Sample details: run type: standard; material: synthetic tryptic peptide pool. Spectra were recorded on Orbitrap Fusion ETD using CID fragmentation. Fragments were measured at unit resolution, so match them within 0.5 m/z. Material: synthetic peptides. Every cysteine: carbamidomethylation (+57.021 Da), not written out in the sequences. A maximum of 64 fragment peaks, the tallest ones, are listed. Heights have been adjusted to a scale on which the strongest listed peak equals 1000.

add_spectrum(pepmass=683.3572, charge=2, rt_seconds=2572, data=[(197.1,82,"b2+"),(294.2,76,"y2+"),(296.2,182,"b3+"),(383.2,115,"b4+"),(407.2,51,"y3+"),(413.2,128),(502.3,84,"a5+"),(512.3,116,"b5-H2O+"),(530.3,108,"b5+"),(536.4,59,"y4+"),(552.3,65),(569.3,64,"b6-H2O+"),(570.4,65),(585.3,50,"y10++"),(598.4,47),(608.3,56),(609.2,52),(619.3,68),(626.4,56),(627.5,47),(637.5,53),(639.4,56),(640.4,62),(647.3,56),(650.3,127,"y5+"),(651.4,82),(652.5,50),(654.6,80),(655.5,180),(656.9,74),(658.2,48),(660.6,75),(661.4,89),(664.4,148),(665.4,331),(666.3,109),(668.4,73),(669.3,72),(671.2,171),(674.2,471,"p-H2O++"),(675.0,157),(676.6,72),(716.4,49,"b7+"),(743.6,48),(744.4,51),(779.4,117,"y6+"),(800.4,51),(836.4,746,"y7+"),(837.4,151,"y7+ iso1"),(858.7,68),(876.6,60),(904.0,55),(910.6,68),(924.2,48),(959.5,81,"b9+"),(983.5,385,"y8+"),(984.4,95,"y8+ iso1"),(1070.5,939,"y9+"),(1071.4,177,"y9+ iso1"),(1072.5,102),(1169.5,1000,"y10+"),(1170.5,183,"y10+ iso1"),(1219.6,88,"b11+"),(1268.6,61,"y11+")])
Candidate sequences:
1) PVVSFGENELFK 0.99
Calculated mass: 1364.6976 Da; Share of listed intensity explained: 64%; Cleavages seen: 11 of 11; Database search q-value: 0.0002; Measured neutral mass: 1364.700 Da; Residues the ladder does not order: none